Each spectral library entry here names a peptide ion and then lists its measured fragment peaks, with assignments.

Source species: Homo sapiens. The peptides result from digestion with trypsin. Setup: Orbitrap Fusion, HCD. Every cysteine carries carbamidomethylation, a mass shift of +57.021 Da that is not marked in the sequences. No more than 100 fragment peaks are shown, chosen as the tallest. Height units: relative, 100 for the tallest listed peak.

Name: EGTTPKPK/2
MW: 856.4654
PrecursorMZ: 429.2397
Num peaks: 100
127.086 3
129.102 47 y1-H2O
130.087 8 y1-NH3
131.081 3
139.086 2
140.082 3
141.066 6
147.113 12 y1
155.081 4
157.096 8
157.108 7
158.092 8
159.076 7 a2
169.061 15 b2-H2O
169.108 7
171.112 2
175.120 43
185.092 12
187.071 5 b2
197.104 8
197.165 4
199.108 4
203.102 2
214.129 4
224.103 10
226.155 77 y2-H2O
227.102 2
227.138 2 y2-NH3
235.160 7 y4^2+
242.114 7
244.166 100 y2
252.098 7
255.109 3
270.108 9 b3-H2O
273.119 5
276.678 2 y5-H2O^2+
281.125 6
284.127 3
285.683 2 y5^2+
290.146 22
307.140 5
309.122 3
309.191 4
318.197 3
323.145 4
325.151 20
327.202 7 y6-H2O^2+
335.135 9
341.219 4
353.145 18
354.250 4 y3-H2O
359.165 3
371.155 3 b4-H2O
372.260 12 y3
376.194 3
389.215 3
391.669 3
393.222 2
395.203 4
400.182 4
402.224 7
411.231 3
412.232 7
419.188 6
420.238 4 parent-H2O^2+
421.193 25
421.690 11
423.198 9
440.226 17
451.306 4 y4-H2O
458.234 3
469.314 64 y4
504.254 6
524.246 5
526.339 3
541.273 14
548.233 3
552.243 8
569.269 21
570.363 15 y5
595.286 3
601.269 6
612.312 8
618.296 36
619.278 3
629.293 3
645.280 13
667.269 10
671.410 6 y6
684.295 26
685.289 15
693.356 3 b7-H2O
701.321 3
702.306 37
714.354 3
728.432 9 y7
731.380 38
741.365 4
742.354 3
799.358 8
Assignment confidence: firm

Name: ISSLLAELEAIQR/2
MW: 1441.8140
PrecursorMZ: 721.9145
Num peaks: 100
120.081 9
129.101 5
133.085 3
136.075 9
147.112 4
158.092 3 y1-NH3
163.112 13
173.129 12 a2
175.119 10 y1
183.112 5 b2-H2O
183.148 3
185.164 7
199.180 3 LL-CO internal
201.123 17 b2
211.143 5
212.102 12
213.159 4
215.140 3
226.119 4
227.175 4 LL internal
233.128 5
233.163 3
242.149 3 IQ internal
246.182 2
252.134 7
261.123 5
270.115 2
270.145 30 b3-H2O
282.181 4
288.156 15 b3
296.198 3 SLL-H2O internal
303.178 6 y2
311.169 5
314.171 3 LAE internal
314.207 6 SLL internal
329.182 3
339.166 4
341.183 3
355.233 4
365.219 3 y6^2+
373.244 7 a4
383.230 11 b4-H2O
401.240 11 b4
416.262 4 y3
420.222 10
427.256 4 LLAE internal
454.264 5
456.317 11
472.277 5
478.562 3
487.298 18 y4
521.252 3
523.217 9
527.352 3
535.246 11
541.278 4
576.794 3
577.288 4
583.320 4
592.290 5
608.307 3
613.338 6 y11-NH3^2+
615.039 3
616.343 22 y5
625.789 5
634.301 21
648.331 15
658.397 3
705.372 3
717.333 12
718.347 3
719.363 12
726.341 9
729.426 27 y6
738.380 4
758.439 3
769.393 5
773.879 6
782.883 7
786.441 5
790.399 7
818.426 4
828.501 5
832.422 9
833.403 6
840.455 4 y7-H2O
858.467 48 y7
899.536 3
900.491 3
904.452 7
927.466 5
928.449 4
929.507 100 y8
931.531 3
996.591 6
1042.591 50 y9
1155.672 6 y10
1242.714 13 y11
1267.585 4
1329.743 9 y12
Assignment confidence: firm